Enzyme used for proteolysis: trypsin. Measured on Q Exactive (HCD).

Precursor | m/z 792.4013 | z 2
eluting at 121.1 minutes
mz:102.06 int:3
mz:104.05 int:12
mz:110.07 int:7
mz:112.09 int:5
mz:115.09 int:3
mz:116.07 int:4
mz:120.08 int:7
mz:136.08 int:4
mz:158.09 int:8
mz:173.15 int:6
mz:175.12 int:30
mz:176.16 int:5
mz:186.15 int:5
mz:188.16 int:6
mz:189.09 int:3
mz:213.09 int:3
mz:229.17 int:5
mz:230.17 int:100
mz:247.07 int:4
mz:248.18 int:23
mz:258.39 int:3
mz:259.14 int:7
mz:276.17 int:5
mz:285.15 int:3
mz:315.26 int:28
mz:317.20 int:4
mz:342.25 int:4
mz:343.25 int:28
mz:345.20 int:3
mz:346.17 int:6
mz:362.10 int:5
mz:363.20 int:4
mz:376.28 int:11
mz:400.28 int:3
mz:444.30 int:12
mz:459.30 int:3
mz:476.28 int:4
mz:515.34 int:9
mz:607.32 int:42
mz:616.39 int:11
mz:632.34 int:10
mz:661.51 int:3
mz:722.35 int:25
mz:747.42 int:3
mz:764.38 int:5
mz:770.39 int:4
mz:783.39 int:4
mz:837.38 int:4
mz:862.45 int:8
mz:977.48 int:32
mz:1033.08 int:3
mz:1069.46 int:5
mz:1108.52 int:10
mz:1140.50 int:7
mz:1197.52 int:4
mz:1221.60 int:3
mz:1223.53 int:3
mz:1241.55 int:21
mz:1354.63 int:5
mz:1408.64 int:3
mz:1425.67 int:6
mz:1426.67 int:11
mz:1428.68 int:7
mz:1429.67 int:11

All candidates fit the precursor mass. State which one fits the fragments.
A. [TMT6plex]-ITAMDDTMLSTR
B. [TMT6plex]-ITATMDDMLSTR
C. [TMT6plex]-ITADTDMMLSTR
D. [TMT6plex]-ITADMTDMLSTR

It is B, [TMT6plex]-ITATMDDMLSTR.

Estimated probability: 99%
Assigned peaks:
  104.05 immonium M
  112.09 immonium R-17
  158.09 y1-17
  175.12 y1
  189.09 internal ST
  230.17 tag ion
  247.07 internal MD
  259.14 y2-17
  276.17 y2
  315.26 a1
  343.25 b1
  346.17 y3-17
  362.10 internal MDD
  363.20 y3
  444.30 b2
  476.28 y4
  515.34 b3
  607.32 y5
  616.39 b4
  722.35 y6
  747.42 b5
  783.39 precursor-18^2
  837.38 y7
  862.45 b6
  977.48 b7
  1069.46 y9
  1108.52 b8
  1140.50 y10
  1221.60 b9
  1223.53 y11-18
  1241.55 y11